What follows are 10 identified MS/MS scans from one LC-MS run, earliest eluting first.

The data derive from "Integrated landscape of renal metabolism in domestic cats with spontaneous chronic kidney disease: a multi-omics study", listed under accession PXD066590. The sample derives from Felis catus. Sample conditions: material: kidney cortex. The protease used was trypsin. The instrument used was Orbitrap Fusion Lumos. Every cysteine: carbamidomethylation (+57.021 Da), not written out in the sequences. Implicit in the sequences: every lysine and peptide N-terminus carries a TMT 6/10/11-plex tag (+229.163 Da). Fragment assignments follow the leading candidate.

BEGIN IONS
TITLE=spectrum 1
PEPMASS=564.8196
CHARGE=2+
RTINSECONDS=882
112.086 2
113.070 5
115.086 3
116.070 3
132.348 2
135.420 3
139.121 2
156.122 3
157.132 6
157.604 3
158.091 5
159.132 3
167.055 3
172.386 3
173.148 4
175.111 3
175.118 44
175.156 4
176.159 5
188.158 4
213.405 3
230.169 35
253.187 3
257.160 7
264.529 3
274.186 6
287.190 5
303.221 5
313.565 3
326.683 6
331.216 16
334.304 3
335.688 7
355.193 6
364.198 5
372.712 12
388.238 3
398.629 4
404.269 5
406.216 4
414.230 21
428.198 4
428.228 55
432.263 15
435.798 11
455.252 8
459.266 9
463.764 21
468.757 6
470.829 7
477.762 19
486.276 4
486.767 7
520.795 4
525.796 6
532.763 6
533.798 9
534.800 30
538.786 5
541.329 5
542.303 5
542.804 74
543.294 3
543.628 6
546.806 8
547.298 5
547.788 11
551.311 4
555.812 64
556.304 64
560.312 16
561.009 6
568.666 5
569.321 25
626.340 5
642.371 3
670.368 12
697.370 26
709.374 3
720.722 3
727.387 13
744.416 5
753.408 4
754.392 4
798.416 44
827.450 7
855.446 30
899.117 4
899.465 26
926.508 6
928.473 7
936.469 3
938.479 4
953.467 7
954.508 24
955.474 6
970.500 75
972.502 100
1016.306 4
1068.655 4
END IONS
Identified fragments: y1 at 175.118 | y2 at 274.186 | y4 at 459.266 | y5 at 560.312 | y6 at 697.370 | y7 at 798.416 | b1 at 331.216 | b2 at 432.263 | b3 at 569.321 | b4 at 670.368 | b4^2 at 335.688 | b5 at 727.387 | b5^2 at 364.198 | b6 at 855.446 | b6^2 at 428.228 | b7 at 954.508 | b7^2 at 477.762 | y1-NH3 at 158.091 | y2-NH3 at 257.160 | y5-H2O at 542.303 | b3-H2O at 551.311 | b4-H2O^2 at 326.683 | b5-H2O at 709.374 | b5-H2O^2 at 355.193 | b7-H2O^2 at 468.757 | a1 at 303.221 | a2 at 404.269 | a3 at 541.329 | a4 at 642.371 | a6 at 827.450 | precursor-H2O^2 at 555.812 | precursor-NH3^2 at 556.304 | immonium R-NH3 at 112.086 | tag ion at 230.169
Assignment: TTHTGQVR
Confidence: firm
Other possibilities: none found
Calculated mass: 1127.6250 Da; Error: -0.3 ppm; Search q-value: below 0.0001; Taxon: Felis catus; Stretches of unproven order: none

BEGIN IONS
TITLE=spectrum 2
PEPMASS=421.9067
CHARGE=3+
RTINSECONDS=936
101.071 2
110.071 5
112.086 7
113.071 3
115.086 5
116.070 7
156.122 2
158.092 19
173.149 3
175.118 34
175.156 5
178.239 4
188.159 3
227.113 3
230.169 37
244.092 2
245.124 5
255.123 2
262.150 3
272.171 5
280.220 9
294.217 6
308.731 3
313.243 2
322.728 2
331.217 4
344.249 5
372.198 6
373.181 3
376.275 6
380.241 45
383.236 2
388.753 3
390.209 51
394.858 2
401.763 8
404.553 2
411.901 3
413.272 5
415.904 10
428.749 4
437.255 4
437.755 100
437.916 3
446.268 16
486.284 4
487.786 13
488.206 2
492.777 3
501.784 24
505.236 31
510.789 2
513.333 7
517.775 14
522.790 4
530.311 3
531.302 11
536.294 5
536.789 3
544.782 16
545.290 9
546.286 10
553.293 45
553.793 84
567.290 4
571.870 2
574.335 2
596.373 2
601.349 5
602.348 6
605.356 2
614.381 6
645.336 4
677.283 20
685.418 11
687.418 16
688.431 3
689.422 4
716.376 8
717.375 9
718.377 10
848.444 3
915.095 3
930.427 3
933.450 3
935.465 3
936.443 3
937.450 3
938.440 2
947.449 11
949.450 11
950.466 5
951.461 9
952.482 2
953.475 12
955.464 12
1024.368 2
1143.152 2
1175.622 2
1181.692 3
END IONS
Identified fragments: y1 at 175.118 | y2 at 262.150 | y3 at 390.209 | y4 at 505.236 | y6 at 677.283 | b1^2 at 294.217 | b2^2 at 322.728 | b3^2 at 380.241 | b4^2 at 437.755 | b5^2 at 501.784 | y1-NH3 at 158.092 | y2-NH3 at 245.124 | y3-H2O at 372.198 | y3-NH3 at 373.181 | y4-NH3 at 488.206 | b4-H2O^2 at 428.749 | b5-H2O^2 at 492.777 | b6-H2O^2 at 536.294 | b6-NH3^2 at 536.789 | precursor-H2O^3 at 415.904 | int DQ at 244.092 | immonium Q at 101.071 | immonium R-NH3 at 112.086 | tag ion at 230.169
Assignment: KGDDQSR
Confidence: firm
Other possibilities: none found
Calculated mass: 1262.6985 Da; Error: -0.1 ppm; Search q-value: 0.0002; Taxon: Felis catus; Stretches of unproven order: none

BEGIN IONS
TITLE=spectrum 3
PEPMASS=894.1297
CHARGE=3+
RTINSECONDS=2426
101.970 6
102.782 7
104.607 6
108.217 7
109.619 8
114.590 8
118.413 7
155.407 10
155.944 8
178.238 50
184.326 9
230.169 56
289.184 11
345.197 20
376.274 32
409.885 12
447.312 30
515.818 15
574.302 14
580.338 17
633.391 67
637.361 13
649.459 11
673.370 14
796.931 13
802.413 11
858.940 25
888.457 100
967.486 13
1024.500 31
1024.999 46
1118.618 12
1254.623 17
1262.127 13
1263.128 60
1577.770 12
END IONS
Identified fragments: y1 at 376.274 | y2 at 447.312 | y3 at 633.391 | b1 at 345.197 | b3 at 574.302 | b4 at 673.370 | b5^2 at 515.818 | b6^2 at 580.338 | b7^2 at 637.361 | b12^2 at 858.940 | b15^2 at 1024.500 | precursor-NH3^3 at 888.457 | tag ion at 230.169 | b15^2 iso1 at 1024.999
Assignment: DQTVKENTGGNNSEDWAK
Confidence: firm
Other possibilities: none found
Calculated mass: 2679.3709 Da; Error: -1.3 ppm; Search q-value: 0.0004; Taxon: Felis catus; Stretches of unproven order: Q2-T3, T8-N12, S13-D15

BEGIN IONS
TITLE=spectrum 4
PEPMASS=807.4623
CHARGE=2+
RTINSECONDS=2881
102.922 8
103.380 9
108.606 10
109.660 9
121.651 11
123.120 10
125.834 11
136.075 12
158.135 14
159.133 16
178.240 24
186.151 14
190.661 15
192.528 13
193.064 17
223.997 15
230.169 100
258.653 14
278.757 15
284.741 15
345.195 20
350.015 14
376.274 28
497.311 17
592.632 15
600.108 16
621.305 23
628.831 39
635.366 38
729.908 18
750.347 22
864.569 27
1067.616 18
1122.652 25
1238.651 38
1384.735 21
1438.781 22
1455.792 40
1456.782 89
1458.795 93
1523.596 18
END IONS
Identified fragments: y1 at 376.274 | y3 at 864.569 | y4^2 at 497.311 | y5 at 1122.652 | y6^2 at 635.366 | b1 at 345.195 | b3 at 621.305 | b4 at 750.347 | b6 at 1238.651 | tag ion at 230.169
Assignment: DFEEMKK
Confidence: firm
Other possibilities: none found
Calculated mass: 1612.9103 Da; Error: -0.2 ppm; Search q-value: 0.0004; Taxon: Felis catus; Stretches of unproven order: M5-K6

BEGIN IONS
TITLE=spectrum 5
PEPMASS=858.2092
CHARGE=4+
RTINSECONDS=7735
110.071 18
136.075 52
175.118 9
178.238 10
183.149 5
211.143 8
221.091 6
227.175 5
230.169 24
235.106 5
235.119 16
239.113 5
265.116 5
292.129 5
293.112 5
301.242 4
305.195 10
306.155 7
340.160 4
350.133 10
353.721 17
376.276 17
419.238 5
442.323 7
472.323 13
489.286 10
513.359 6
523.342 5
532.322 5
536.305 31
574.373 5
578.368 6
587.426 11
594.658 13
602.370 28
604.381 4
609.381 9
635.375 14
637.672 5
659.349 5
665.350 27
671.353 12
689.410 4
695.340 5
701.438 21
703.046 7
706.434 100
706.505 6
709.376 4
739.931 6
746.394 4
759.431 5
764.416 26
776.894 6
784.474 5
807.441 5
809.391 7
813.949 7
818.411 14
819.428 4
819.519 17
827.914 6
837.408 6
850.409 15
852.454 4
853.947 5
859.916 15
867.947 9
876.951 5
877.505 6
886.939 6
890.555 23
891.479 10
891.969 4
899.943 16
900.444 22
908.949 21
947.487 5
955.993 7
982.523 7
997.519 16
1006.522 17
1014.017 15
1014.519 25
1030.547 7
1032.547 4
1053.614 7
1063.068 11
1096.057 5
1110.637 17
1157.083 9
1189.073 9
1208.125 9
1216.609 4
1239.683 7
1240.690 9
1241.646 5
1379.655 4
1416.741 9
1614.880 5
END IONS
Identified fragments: y1 at 376.276 | y2 at 536.305 | y3 at 635.375 | y4 at 764.416 | y5 at 877.505 | b1 at 587.426 | b6^2 at 578.368 | b9^2 at 739.931 | b12^2 at 891.479 | b12^3 at 594.658 | b13^3 at 637.672 | b14^2 at 1006.522 | b14^3 at 671.353 | b15^2 at 1063.068 | b18^2 at 1241.646 | b13-NH3^2 at 947.487 | b14-H2O^2 at 997.519 | precursor-NH3^4 at 853.947 | immonium H at 110.071 | tag ion at 230.169
Assignment: KPFPINHGETSDETLLEDAIEVCK
Confidence: firm
Other possibilities: none found
Calculated mass: 3428.8106 Da; Error: -0.8 ppm; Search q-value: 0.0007; Taxon: Felis catus; Stretches of unproven order: P2-N6, H7-E9, T10-D12, L16-D18
Likely interfering peptide: TTGIVM(ox)DSGDGVTHTVPIYEGYALPHAILR, charge 4, m/z 857.95; its peaks: y1 at 175.118 | y4 at 472.323 | b3 at 489.286 | b4 at 602.370 | y5 at 609.381 | b5 at 701.438 | y6 at 706.434 | y7 at 819.519 | y8 at 890.555 | y9 at 1053.614 | y10 at 1110.637 | y11 at 1239.683

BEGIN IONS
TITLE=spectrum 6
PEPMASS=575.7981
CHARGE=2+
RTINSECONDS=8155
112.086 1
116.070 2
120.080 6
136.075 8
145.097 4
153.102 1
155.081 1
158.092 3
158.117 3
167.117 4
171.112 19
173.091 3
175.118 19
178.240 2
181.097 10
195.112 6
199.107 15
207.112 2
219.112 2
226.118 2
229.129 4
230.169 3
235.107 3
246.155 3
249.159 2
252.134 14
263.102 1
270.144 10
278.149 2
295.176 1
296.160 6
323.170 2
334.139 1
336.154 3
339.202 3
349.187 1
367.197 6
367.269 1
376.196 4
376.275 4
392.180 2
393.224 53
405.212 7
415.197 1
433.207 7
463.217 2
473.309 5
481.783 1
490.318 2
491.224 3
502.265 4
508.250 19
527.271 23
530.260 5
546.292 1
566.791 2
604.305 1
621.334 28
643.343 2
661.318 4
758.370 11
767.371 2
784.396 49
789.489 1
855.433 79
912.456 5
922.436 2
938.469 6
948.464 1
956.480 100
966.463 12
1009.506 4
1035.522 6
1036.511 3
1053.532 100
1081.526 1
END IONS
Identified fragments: y1 at 175.118 | y2 at 246.155 | y4 at 530.260 | y6 at 758.370 | b3 at 621.334 | y1-NH3 at 158.092 | y2-NH3 at 229.129 | precursor-H2O^2 at 566.791 | immonium R-NH3 at 112.086 | immonium Y at 136.075 | tag ion at 230.169
Assignment: YVEM(ox)HAR
Confidence: good
Other possibilities: none found
Calculated mass: 1149.5804 Da; Error: +1.1 ppm; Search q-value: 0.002; Taxon: Felis catus; Stretches of unproven order: V2-E3, M4-H5

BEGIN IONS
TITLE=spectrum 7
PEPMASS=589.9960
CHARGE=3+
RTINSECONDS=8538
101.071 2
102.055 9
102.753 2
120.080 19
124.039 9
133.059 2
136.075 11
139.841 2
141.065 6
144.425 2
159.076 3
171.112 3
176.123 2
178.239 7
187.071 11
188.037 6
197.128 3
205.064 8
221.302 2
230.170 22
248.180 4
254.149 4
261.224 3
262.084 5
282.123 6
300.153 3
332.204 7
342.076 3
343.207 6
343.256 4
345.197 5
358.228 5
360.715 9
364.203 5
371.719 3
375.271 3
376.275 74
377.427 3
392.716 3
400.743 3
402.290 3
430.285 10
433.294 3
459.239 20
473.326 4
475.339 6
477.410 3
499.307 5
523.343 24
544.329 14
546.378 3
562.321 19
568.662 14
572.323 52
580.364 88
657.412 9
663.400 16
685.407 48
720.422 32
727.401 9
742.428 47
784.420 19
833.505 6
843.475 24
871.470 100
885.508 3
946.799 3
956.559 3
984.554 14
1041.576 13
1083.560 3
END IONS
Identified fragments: y1 at 376.275 | y2 at 523.343 | y3 at 580.364 | y4 at 727.401 | y4^2 at 364.203 | y5 at 784.420 | y5^2 at 392.716 | y8 at 1083.560 | b1 at 345.197 | b2 at 459.239 | b3 at 572.323 | b4 at 685.407 | b5 at 742.428 | b6 at 871.470 | b7 at 984.554 | b8 at 1041.576 | y4-CH4SO at 663.400 | y4-CH4SO^2 at 332.204 | y5-CH4SO at 720.422 | y5-CH4SO^2 at 360.715 | y6-CH4SO at 833.505 | a3 at 544.329 | a4 at 657.412 | a6 at 843.475 | a7 at 956.559 | precursor-CH4SO^3 at 568.662 | int GE-CO at 159.076 | int LG at 171.112 | int GE at 187.071 | int GM(ox) at 205.064 | int GM(ox)G at 262.084 | int LGE at 300.153 | immonium E at 102.055 | immonium F at 120.080 | tag ion at 230.170
Assignment: DNLLGELGM(ox)GFK
Confidence: firm
Other possibilities: none found
Calculated mass: 1766.9643 Da; Error: +1.1 ppm; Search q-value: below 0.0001; Taxon: Felis catus; Stretches of unproven order: none

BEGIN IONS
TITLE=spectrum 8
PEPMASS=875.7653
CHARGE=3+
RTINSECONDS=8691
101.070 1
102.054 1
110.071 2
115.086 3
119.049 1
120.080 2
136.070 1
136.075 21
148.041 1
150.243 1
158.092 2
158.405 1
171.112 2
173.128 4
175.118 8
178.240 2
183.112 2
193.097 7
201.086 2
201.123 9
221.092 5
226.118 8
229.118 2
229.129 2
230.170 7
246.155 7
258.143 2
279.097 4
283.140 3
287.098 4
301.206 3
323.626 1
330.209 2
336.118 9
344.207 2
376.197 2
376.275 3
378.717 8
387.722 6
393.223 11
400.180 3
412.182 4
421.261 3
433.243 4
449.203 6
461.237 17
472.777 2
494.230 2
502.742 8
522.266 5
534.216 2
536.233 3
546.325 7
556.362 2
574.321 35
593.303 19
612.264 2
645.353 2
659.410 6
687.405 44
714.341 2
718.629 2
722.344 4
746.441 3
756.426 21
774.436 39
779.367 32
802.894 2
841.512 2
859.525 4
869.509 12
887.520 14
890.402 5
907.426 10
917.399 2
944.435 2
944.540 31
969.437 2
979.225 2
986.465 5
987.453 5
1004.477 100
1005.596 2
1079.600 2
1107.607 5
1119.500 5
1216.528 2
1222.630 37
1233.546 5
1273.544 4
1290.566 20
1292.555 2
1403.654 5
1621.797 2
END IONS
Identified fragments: y1 at 175.118 | y2 at 246.155 | y3 at 393.223 | y4 at 522.266 | y5 at 593.303 | y6 at 722.344 | y7 at 779.367 | y8 at 907.426 | y9 at 1004.477 | y9^2 at 502.742 | y10 at 1119.500 | y11 at 1233.546 | y12 at 1290.566 | y13 at 1403.654 | b1 at 301.206 | b2 at 461.237 | b3 at 574.321 | b4 at 687.405 | b5 at 774.436 | b6 at 887.520 | b7 at 944.540 | b8 at 1107.607 | b9 at 1222.630 | b13 at 1621.797 | y1-NH3 at 158.092 | y2-NH3 at 229.129 | y3-NH3 at 376.197 | y8-NH3 at 890.402 | y9-H2O at 986.465 | y9-NH3 at 987.453 | y9-NH3^2 at 494.230 | y11-NH3 at 1216.528 | y12-NH3 at 1273.544 | b5-H2O at 756.426 | b6-H2O at 869.509 | a2 at 433.243 | a3 at 546.325 | a4 at 659.410 | a5 at 746.441 | a6 at 859.525 | int LG at 171.112 | int IS-CO at 173.128 | int IS-H2O at 183.112 | int GY-CO at 193.097 | int EA at 201.086 | int IS at 201.123 | int GY at 221.092 | int PQ at 226.118 | int DI at 229.118 | int SLG at 258.143 | int YD at 279.097 | int PQG at 283.140 | int GND at 287.098 | int GYD at 336.118 | int DIGN at 400.180 | int PQGE at 412.182 | int LGYD at 449.203 | int PQGEAE at 612.264 | immonium Q at 101.070 | immonium E at 102.054 | immonium F at 120.080 | immonium Y at 136.075 | tag ion at 230.170
Assignment: ACLISLGYDIGNDPQGEAEFAR
Confidence: firm
Other possibilities: none found
Calculated mass: 2624.2744 Da; Error: -0.1 ppm; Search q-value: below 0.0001; Taxon: Felis catus; Stretches of unproven order: none

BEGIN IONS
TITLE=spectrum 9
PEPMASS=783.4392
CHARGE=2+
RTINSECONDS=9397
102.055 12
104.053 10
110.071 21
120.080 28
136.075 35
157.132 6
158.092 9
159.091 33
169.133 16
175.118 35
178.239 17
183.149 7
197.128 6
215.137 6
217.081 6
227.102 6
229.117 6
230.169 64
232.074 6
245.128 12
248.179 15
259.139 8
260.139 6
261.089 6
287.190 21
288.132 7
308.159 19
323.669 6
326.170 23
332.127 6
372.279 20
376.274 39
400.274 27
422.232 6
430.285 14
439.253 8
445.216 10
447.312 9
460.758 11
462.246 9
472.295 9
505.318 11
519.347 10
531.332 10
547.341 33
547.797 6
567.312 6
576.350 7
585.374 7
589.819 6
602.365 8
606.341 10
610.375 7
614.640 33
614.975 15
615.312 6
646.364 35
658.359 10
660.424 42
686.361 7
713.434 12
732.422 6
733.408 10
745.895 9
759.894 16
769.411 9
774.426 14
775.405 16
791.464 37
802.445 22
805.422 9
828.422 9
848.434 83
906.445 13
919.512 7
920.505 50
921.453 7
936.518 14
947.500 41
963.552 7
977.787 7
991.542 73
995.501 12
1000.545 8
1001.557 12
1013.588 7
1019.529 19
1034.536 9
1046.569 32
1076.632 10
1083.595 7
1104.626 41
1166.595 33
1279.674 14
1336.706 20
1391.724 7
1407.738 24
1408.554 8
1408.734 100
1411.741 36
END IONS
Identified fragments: y1 at 175.118 | y3 at 462.246 | y5 at 646.364 | y6 at 775.405 | y7 at 906.445 | y8 at 1019.529 | y9 at 1166.595 | y10 at 1279.674 | b1 at 287.190 | b2 at 400.274 | b3 at 547.341 | b4 at 660.424 | b5 at 791.464 | b6 at 920.505 | b7 at 991.542 | b8 at 1104.626 | y1-NH3 at 158.092 | y2-NH3 at 259.139 | y3-NH3 at 445.216 | a2 at 372.279 | a3 at 519.347 | a7 at 963.552 | a8 at 1076.632 | precursor-H2O^2 at 774.426 | int MEA at 332.127 | immonium E at 102.055 | immonium M at 104.053 | immonium F at 120.080 | immonium W at 159.091 | tag ion at 230.169
Assignment: GLFLMEAIWTR
Confidence: firm
Other possibilities: none found
Calculated mass: 1564.8639 Da; Error: -0.0 ppm; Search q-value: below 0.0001; Taxon: Felis catus; Stretches of unproven order: W9-T10

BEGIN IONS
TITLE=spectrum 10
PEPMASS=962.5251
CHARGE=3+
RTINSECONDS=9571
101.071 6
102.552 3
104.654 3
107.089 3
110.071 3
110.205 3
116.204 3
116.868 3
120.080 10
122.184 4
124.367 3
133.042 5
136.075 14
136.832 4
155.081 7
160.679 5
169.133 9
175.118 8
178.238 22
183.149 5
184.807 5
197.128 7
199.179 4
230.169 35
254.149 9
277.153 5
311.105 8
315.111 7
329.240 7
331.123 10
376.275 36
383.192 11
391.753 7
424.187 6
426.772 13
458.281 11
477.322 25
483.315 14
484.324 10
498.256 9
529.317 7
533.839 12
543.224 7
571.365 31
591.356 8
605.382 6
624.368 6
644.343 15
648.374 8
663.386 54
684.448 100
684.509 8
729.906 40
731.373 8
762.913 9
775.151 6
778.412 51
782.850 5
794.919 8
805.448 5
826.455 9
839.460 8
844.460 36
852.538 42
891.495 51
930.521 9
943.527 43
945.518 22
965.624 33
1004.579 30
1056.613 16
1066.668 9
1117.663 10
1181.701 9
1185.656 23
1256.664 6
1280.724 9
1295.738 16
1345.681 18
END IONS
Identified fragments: y1 at 376.275 | y2 at 477.322 | y4 at 663.386 | y5 at 778.412 | y6 at 891.495 | y7 at 1004.579 | y8 at 1117.663 | y9 at 1280.724 | b1 at 329.240 | b2 at 458.281 | b3 at 571.365 | b4 at 684.448 | b6 at 852.538 | b7 at 965.624 | b8 at 1066.668 | b9 at 1181.701 | b10 at 1295.738 | int YL at 277.153 | int YM(ox) at 311.105 | int TDN at 331.123 | int M(ox)YL at 424.187 | int PALTD at 498.256 | immonium Y at 136.075 | tag ion at 230.169
Assignment: VELLPALTDNYM(ox)YLIIDGETK
Confidence: firm
Other possibilities: none found
Calculated mass: 2884.5549 Da; Error: -0.5 ppm; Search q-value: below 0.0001; Taxon: Felis catus; Stretches of unproven order: P5-A6, Y11-M12, G18-E19